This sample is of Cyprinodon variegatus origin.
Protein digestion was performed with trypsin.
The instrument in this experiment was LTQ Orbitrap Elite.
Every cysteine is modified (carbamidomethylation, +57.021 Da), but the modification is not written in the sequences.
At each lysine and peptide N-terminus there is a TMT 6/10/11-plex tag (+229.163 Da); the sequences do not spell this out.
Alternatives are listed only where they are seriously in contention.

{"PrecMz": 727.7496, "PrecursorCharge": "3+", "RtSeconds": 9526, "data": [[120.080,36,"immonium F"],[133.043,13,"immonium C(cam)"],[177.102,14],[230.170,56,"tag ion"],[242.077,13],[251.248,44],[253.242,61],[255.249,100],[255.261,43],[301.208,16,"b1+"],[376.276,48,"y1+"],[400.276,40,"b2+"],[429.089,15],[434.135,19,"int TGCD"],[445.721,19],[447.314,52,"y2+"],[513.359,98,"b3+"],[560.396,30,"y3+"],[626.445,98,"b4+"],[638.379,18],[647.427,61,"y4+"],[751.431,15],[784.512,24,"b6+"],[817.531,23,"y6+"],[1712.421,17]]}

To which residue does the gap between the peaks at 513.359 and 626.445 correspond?
The gap amounts to 113.086; the matching residue is leucine or isoleucine (L/I) at residue mass 113.084.

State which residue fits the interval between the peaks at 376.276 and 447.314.
The match is alanine (A): gap 71.038, residue mass 71.037.

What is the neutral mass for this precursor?
By the relation M = (m/z − 1.00728) × 3, M is 2180.227 Da.

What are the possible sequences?
AVLITGCDTGFGLSLAK [high]

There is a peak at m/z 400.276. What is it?
The annotation at m/z 400.276 is b2+, which stands for the first 2 residues (AV), charge 1+.